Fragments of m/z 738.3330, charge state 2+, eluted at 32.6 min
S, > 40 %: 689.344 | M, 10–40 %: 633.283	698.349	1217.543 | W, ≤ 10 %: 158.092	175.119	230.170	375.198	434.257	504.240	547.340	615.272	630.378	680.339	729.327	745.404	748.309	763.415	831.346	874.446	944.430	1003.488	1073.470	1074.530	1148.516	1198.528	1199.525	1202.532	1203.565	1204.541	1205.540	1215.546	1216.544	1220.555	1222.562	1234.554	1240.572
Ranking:
1. [+304.2071]-ELT[+79.9663]DEEAER, 99%
Calculated monoisotopic mass: 1474.6513 Da
Error: +0.1 ppm
Intensity explained: 67%
Bond coverage: 7 of 8
Organism: Homo sapiens
Ion assignments:
| m/z | ion |
|---|---|
| 158.092 | y1-NH3 |
| 175.119 | y1 |
| 375.198 | y3 |
| 434.257 | b1 |
| 504.240 | y4 |
| 547.340 | b2 |
| 615.272 | y5-H2O |
| 630.378 | b3-H3PO4 |
| 633.283 | y5 |
| 689.344 | precursor-H3PO4++ |
| 729.327 | precursor-H2O++ |
| 745.404 | b4-H3PO4 |
| 748.309 | y6 |
| 831.346 | y7-H3PO4 |
| 874.446 | b5-H3PO4 |
| 944.430 | y8-H3PO4 |
| 1003.488 | b6-H3PO4 |
| 1074.530 | b7-H3PO4 |
| 1203.565 | b8-H3PO4 |

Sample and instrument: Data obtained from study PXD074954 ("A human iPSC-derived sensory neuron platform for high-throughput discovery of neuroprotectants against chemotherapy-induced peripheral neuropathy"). Organism of origin: Homo sapiens. Conditions of this sample: run type: fraction series; extract: Fe-NTA phosphopeptide enrichment; fraction: 5. Protease for the digest: trypsin. The fragmentation method was HCD, and the measurements were made on Orbitrap Ascend.